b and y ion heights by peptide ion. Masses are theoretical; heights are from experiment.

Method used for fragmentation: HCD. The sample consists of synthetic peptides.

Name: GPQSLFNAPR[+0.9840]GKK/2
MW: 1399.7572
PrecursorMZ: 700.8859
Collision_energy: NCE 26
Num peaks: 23
147.113 18 y1
155.081 10 b2
275.208 2 y2
283.140 17 b3
332.229 50 y3
370.172 19 b4
483.256 25 b5
559.819 10 y10^2+
586.367 48 y5
623.849 12 y11^2+
630.325 12 b6
657.404 30 y6
672.375 17 y12^2+
744.367 8 b7
771.447 52 y7
815.405 13 b8
912.457 3 b9
918.516 100 y8
1031.600 25 y9
1069.542 3 b10
1118.632 43 y10
1246.690 6 y11
1254.659 3 b12

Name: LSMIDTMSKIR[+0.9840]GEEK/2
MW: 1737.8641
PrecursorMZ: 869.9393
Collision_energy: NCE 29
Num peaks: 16
147.113 7 y1
201.123 11 b2
276.155 22 y2
332.164 33 b3
462.219 100 y4
647.819 10 y11^2+
704.361 23 y12^2+
732.389 9 y6
769.881 45 y13^2+
813.397 29 y14^2+
860.484 9 y7
947.516 40 y8
1078.556 13 y9
1120.574 26 b10
1179.604 27 y10
1294.631 41 y11

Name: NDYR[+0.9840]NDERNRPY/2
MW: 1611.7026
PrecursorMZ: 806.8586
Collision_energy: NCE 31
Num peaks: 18
230.077 12 b2
279.134 20 y2
393.140 10 b3
417.714 24 y6^2+
435.235 5 y3
475.228 3 y7^2+
532.249 14 y8^2+
549.278 7 y4
550.226 1 b4
610.792 3 y9^2+
667.795 24 b10^2+
692.324 100 y10^2+
705.379 9 y5
749.837 1 y11^2+
779.295 6 b6
834.422 27 y6
949.449 5 y7
1063.492 4 y8

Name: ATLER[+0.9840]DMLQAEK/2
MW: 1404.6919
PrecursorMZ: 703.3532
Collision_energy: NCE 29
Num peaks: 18
147.113 14 y1
173.092 22 b2
276.155 13 y2
286.176 7 b3
347.193 33 y3
415.219 15 b4
475.251 26 y4
496.247 4 y8^2+
560.769 3 y9^2+
588.335 21 y5
617.311 16 y10^2+
667.835 9 y11^2+
719.376 21 y6
834.403 100 y7
991.488 34 y8
1059.514 3 b9
1120.530 33 y9
1233.614 9 y10

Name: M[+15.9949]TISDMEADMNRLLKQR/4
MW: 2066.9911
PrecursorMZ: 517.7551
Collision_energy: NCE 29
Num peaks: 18
249.090 10 b2
353.547 3 y8^3+
362.174 4 b3
415.568 17 y10^3+
464.296 4 y7^2+
502.262 15 y12^3+
529.816 30 y8^2+
540.605 4 y13^3+
564.233 19 b5
569.615 21 y14^3+
587.330 60 y9^2+
607.310 9 y15^3+
622.848 100 y10^2+
687.370 49 y11^2+
695.274 3 b6
752.890 14 y12^2+
810.403 16 y13^2+
853.919 39 y14^2+